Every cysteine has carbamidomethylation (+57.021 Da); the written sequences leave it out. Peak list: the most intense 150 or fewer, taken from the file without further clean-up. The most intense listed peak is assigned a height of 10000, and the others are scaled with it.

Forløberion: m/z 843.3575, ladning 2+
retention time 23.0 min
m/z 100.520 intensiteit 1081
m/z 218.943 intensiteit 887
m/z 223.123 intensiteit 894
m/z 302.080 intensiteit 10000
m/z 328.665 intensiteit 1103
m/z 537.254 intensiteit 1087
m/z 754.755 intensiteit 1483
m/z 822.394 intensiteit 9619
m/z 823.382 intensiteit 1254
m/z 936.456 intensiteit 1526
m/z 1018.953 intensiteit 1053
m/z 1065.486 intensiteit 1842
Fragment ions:
537.254	y5
822.394	y8
936.456	y9
1065.486	y10
Proposed sequence: TSSSEEENPTSSSSTR
Reliability: 90%
Matched intensity: 44%; Bond coverage: 4 of 15; From protein: Extracellular protein (BSQ49_01025, A0A3Q8CJJ0); Stretches of unproven order: T1-E6, P9-S11, S12-R16

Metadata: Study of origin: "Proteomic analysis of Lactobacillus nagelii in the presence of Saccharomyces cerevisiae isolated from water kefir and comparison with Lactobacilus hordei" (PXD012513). The sample: organism: Liquorilactobacillus hordei; strain: TMW 1.1822; material: whole culture cells; treatment: none (single culture); time: 10 hour; medium: water kefir medium. Proteins were cut into peptides with trypsin. The mass spectrometer used was Q Exactive HF, with HCD as the fragmentation method.